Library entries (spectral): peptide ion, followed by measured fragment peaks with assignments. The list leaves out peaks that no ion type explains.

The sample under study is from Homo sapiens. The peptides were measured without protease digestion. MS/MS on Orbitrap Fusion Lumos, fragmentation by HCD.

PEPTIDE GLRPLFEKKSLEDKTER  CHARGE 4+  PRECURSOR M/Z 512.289
* 120.081 -> 514 imm(F),
* 143.118 -> 343 a2,
* 175.119 -> 211 y1,
* 267.155 -> 232 y4^2,
* 324.669 -> 736 y5^2,
* 405.208 -> 1000 y3,
* 411.898 -> 285 y10^3,
* 489.248 -> 333 y8^2,
* 503.932 -> 175 y12^3,
* 507.786 -> 901 p-H2O^4,
* 508.036 -> 997 p-NH3^4,
* 533.305 -> 259 y4,
* 537.350 -> 486 b5,
* 547.983 -> 232 b14^3,
* 548.315 -> 277 b14^3 isotope,
* 553.296 -> 698 y9^2,
* 617.342 -> 355 y10^2,
* 648.332 -> 231 y5,
* 681.863 -> 231 y11^2,
* 684.418 -> 415 b6,
* 699.908 -> 612 b12^2,
* 757.422 -> 371 b13^2,
* 757.923 -> 452 b13^2 isotope,
* 813.462 -> 697 b7,
* 941.560 -> 188 b8,
* 977.489 -> 213 y8
Chance of being right: 99%